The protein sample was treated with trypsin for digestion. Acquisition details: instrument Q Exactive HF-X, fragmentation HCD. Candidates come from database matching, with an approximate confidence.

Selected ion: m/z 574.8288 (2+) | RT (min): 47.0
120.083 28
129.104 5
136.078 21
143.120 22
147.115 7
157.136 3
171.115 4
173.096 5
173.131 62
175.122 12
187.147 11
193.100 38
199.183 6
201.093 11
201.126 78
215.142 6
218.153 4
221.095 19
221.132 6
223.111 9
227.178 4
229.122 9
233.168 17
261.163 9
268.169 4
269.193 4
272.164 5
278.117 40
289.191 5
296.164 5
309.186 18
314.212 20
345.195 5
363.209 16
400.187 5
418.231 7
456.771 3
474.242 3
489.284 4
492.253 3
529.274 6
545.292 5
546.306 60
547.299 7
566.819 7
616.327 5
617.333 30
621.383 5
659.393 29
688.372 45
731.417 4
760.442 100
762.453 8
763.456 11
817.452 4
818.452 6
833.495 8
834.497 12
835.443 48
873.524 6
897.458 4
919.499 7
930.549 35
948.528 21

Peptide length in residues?
Length: 11 residues.

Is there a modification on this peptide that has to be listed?
Modifications to report: none.

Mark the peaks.
m/z 120.083: imm F
m/z 129.104: y1-18
m/z 147.115: y1
m/z 173.131: a2
m/z 201.126: b2
m/z 218.153: y2
m/z 272.164: y3-17
m/z 289.191: y3
m/z 314.212: b3
m/z 400.187: internal AAQE
m/z 418.231: y4
m/z 529.274: y5-17
m/z 617.333: y6
m/z 688.372: y7
m/z 731.417: b7
m/z 835.443: y8
m/z 948.528: y9

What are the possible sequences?
SLLFAAQEAAK
ID confidence: very high
Also possible: none
Probably co-isolated: GYGITLGNSLR, 2+, precursor 575.82. Ions: y1 175.122, b2 221.095, b3 278.117, y4 489.284, b5 492.253, y5 546.306, y6 659.393, y7 760.442, y8 873.524, y9 930.549